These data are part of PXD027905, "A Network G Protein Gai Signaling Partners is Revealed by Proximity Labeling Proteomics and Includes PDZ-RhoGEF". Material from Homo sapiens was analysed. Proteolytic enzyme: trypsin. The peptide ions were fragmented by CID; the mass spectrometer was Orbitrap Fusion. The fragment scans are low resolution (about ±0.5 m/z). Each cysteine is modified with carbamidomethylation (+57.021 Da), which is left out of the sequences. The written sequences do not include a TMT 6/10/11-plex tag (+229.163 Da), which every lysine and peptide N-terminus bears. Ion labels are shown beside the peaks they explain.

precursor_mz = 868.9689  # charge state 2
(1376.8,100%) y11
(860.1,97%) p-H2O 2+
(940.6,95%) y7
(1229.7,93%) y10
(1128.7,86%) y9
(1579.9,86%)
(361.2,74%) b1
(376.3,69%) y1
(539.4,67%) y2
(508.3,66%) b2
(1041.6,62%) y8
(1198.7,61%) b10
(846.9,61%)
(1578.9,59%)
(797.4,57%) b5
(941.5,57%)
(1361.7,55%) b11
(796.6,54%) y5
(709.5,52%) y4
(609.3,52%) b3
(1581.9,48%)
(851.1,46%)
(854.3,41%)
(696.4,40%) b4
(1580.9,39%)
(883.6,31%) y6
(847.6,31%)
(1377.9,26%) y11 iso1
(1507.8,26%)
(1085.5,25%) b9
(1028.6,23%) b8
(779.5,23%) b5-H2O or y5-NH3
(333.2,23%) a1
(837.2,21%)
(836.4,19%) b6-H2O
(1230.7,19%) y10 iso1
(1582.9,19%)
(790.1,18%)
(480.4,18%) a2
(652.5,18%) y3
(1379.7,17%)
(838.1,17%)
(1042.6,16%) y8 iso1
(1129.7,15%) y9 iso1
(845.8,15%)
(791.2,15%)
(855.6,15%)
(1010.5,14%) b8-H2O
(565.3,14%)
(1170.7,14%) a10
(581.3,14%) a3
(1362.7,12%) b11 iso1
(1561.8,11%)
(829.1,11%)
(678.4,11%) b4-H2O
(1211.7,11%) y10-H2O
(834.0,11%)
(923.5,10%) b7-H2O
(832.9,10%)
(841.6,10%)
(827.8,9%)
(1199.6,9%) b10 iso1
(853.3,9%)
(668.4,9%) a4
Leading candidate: MFTSTGSSGLYK - near certain, 99%
Modifications: only the fixed ones
Elemental formula: C72[13C]8H127N15[15N]2O23S
Share of listed intensity explained: 68%
Bond coverage: 11 of 11
Order taken from the database: none